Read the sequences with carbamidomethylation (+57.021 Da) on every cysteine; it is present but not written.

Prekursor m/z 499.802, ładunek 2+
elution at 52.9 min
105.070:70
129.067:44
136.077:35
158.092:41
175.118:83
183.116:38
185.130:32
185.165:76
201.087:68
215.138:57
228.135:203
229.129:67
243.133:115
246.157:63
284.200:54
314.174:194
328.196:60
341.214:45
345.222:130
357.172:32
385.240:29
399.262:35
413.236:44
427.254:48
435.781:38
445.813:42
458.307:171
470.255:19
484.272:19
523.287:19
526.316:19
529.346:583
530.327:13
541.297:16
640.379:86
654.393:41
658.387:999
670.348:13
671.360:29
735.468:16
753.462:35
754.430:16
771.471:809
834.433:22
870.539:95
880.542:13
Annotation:
175.12,y1 +R
246.16,y2 +A
345.22,y3 +V
458.31,y4 +L
529.35,y5 +A
658.39,y6 +E
771.47,y7 +I
870.54,y8 +V
435.78,y8^2+
129.07,b2 +GA
228.14,b3 +V
341.21,b4 +I
470.26,b5 +E
541.30,b6 +A
654.39,b7 +L
753.46,b8 +V
158.09,y1-17
229.13,y2-17
328.20,y3-17
640.38,y6-18
427.25,y8-17^2+
523.29,b6-18
185.13,int AL
201.09,int EA
215.14,int IE-28
243.13,int IE
413.24,int AVIE
Plausible peptides: {"GAVIEALVAR": 0.99}
Modified residues: none
Molecular formula: C44H79N13O13
Calculated mass: 997.5920 Da
Explained intensity: 84%
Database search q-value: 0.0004
Residues the ladder does not order: G1-A2

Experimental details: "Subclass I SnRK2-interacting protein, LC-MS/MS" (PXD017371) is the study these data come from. The sample originates from Arabidopsis thaliana. Co-IP with anti-GFP MicroBeads, in-gel Trypsin/Lys-C digestion, GL-Tip SDB/GC desalting; nanoLC (C18 monolithic column) with TripleTOF 5600, top 20 data-dependent MS/MS. Experimental condition: material: seedlings, GFP immunoprecipitate; extract: anti-GFP co-immunoprecipitation. The proteins underwent trypsin digestion. Acquisition instrument: TripleTOF 5600.